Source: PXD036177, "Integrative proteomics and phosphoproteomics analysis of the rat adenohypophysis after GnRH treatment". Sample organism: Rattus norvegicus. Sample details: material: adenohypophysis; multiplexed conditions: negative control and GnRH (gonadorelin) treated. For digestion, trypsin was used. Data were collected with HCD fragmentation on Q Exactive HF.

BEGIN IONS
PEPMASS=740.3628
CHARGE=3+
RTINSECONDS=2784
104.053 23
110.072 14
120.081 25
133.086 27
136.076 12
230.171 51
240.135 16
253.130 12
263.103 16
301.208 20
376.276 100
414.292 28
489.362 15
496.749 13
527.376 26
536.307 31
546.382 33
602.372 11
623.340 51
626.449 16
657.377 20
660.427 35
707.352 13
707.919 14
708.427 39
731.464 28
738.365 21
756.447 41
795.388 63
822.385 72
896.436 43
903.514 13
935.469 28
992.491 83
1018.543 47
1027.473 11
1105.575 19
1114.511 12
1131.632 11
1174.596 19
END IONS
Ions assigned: 376.276 [y1] | 536.307 [y2] | 623.340 [y3] | 738.365 [y4] | 795.388 [y5] | 896.436 [y6] | 1027.473 [y7] | 1114.511 [y8] | 707.352 [b4] | 822.385 [b5] | 935.469 [b6] | 992.491 [b7] | 1105.575 [b8] | 1174.596 [b9-18] | 104.053 [Imm-M] | 120.081 [Imm-F] | 230.171 [cleaved tag]
Candidate: (tmt)-NFTDDLGLSMTGDSC(cam)K(tmt)
Confidence: confident
PTMs: a TMT 6/10/11-plex tag on the N-terminus, carbamidomethylation on C15 and a TMT 6/10/11-plex tag on K16; Molecular formula: C87[13C]8H153N21[15N]2O33S2; Share of listed intensity explained: 57%; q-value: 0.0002; Source protein: TP53-binding protein 1 (Tp53bp1, F1M842); Taxon: Rattus norvegicus